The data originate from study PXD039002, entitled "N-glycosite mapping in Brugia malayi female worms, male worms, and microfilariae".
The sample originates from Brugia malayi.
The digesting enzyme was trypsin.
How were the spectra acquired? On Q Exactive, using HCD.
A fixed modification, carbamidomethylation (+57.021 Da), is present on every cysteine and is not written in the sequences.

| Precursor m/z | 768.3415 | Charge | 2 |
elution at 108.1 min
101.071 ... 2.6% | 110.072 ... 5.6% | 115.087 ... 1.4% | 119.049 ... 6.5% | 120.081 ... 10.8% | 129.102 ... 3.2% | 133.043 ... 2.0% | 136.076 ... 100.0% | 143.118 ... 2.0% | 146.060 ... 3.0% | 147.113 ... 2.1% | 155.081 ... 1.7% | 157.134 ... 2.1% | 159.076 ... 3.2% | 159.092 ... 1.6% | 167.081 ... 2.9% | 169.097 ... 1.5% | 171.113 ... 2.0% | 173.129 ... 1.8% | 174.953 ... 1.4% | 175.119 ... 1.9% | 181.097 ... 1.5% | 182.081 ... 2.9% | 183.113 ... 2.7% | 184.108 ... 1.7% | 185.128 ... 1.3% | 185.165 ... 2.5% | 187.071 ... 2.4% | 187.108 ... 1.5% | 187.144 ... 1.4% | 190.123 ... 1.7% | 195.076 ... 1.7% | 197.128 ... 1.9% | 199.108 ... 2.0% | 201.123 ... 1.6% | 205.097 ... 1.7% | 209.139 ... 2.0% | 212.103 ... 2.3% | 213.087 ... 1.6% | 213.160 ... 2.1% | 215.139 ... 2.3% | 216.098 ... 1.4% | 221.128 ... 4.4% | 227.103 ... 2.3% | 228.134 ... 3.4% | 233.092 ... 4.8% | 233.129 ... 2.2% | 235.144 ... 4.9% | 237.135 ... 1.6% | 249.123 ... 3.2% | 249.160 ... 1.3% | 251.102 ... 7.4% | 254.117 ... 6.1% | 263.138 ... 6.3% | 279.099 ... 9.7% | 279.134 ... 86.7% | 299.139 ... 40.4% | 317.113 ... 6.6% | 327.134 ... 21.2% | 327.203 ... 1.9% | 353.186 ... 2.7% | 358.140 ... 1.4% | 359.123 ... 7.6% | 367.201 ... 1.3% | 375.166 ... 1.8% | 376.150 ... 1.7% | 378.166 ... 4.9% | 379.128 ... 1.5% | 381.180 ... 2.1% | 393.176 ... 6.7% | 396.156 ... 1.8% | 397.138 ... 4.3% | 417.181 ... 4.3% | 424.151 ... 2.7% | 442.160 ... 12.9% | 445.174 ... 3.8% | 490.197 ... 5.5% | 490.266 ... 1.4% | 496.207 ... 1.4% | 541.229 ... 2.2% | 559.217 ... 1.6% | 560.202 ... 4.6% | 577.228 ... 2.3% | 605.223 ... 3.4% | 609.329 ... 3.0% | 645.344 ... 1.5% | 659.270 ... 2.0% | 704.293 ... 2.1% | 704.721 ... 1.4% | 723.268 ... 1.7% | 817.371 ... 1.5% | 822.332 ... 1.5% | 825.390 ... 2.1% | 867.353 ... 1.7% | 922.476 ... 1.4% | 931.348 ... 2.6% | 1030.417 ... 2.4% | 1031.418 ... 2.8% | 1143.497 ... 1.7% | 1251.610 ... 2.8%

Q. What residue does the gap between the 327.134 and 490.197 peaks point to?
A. Spacing 163.063 -> tyrosine (Y), residue mass 163.063.

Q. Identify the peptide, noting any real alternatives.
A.
1. YYYYDYVLNPY - confident

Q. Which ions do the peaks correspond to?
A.
182.081 → y1
279.134 → y2
393.176 → y3
327.134 → b2
490.197 → b3
931.348 → b6
1030.417 → b7
1143.497 → b8
375.166 → y3-18
376.150 → y3-17
299.139 → a2
184.108 → NP-28 internal
185.165 → VL-28 internal
212.103 → NP internal
213.160 → VL internal
228.134 → LN internal
235.144 → YV-28 internal
251.102 → YD-28 internal
263.138 → YV internal
279.099 → YD internal
327.203 → VLN internal
378.166 → DYV internal
442.160 → YYD internal
490.266 → YVLN internal
541.229 → YDYV internal
605.223 → YYYD internal
136.076 → imm. Y
1031.418 → b7 iso1

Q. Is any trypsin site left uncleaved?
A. No missed sites.